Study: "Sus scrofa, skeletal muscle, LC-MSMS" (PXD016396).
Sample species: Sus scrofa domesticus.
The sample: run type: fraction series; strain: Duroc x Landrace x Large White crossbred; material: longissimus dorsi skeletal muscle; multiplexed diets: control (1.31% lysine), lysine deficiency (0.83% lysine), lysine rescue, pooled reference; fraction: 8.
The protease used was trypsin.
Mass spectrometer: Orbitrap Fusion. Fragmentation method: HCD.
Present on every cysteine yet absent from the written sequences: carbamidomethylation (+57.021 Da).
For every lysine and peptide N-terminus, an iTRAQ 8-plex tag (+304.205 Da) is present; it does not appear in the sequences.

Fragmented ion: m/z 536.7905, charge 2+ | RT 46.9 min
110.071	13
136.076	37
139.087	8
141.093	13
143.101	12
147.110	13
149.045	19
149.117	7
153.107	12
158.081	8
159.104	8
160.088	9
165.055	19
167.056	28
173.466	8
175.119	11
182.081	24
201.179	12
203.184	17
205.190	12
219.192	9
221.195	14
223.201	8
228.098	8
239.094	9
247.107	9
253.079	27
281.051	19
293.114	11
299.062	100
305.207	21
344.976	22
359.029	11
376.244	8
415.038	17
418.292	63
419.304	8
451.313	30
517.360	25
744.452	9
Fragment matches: 182.08 [y1 +Y]; 418.29 [b1 +L]; 517.36 [b2 +V]; 293.11 [y2-H2O]; 744.45 [b5-H2O]; 136.08 [Y immonium]
Assignment: LVTGSEY (fairly confident, 90%)
Modified residues: only the fixed ones; Theoretical neutral mass: 1071.5755 Da; Intensity explained: 24%; Backbone bonds with an ion: 3 of 6